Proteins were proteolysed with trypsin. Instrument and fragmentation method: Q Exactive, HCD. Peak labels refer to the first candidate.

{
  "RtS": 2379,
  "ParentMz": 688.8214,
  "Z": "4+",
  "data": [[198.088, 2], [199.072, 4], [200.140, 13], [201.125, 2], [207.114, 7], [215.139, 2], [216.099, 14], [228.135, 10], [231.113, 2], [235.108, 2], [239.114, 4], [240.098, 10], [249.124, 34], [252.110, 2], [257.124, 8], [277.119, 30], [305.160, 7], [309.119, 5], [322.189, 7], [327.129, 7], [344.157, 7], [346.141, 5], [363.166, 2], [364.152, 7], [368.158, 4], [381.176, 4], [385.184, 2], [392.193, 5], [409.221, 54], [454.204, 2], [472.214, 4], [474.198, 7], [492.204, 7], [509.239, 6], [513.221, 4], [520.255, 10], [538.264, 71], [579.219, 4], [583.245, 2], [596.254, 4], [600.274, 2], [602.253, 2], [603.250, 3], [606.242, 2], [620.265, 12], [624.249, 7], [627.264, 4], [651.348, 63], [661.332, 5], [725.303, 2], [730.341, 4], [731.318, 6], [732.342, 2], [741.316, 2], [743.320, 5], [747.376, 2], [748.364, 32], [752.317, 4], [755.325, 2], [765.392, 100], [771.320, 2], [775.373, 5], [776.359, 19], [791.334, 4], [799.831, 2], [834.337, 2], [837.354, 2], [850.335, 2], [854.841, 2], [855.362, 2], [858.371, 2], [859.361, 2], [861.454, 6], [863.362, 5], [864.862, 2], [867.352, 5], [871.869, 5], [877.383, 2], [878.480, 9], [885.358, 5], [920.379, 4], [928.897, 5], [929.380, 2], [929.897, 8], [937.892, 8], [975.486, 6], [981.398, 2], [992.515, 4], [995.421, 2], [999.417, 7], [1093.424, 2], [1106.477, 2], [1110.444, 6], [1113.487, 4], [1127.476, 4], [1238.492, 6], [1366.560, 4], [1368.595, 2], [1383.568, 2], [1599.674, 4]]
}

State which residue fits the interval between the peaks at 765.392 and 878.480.
It works out to 113.088, which fits leucine or isoleucine (L/I) (residue mass 113.084).

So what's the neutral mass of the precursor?
In daltons, 2751.256, from (m/z − 1.00728) × 4.

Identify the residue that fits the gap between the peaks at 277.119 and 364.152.
The gap equals 87.033 and corresponds to serine (S), which has a residue mass of 87.032.

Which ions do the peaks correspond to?
m/z 322.189: y(2) +FR
m/z 409.221: y(3) +S
m/z 538.264: y(4) +E
m/z 651.348: y(5) +L
m/z 765.392: y(6) +N
m/z 878.480: y(7) +I
m/z 992.515: y(8) +N
m/z 277.119: b(2) +FE
m/z 364.152: b(3) +S
m/z 620.265: b(5) +QQ
m/z 837.354: b(14)^2
m/z 937.892: b(16)^2 +SN
m/z 305.160: y(2)-17
m/z 392.193: y(3)-17
m/z 520.255: y(4)-18
m/z 747.376: y(6)-18
m/z 748.364: y(6)-17
m/z 861.454: y(7)-17
m/z 975.486: y(8)-17
m/z 346.141: b(3)-18
m/z 474.198: b(4)-18
m/z 602.253: b(5)-18
m/z 858.371: b(7)-18
m/z 859.361: b(7)-17
m/z 743.320: b(12)-17^2
m/z 1599.674: b(13)-17
m/z 871.869: b(15)-18^2
m/z 928.897: b(16)-18^2
m/z 929.380: b(16)-17^2
m/z 249.124: a(2)
m/z 198.088: SQ-18 internal
m/z 200.140: NI-28 internal
m/z 207.114: SF-28 internal
m/z 216.099: SQ internal
m/z 228.135: NI internal
m/z 235.108: SF internal
m/z 252.110: HN internal
m/z 257.124: QQ internal
m/z 344.157: SQQ internal
m/z 385.184: QQQ internal
m/z 472.214: SQQQ internal
m/z 513.221: NNFH internal

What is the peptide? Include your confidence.
FESQQQQNNFHNNGSNINLESFR
Posterior probability: 99%

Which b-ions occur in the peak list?
b2, b3, b5, b14 and b16.

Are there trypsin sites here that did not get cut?
No.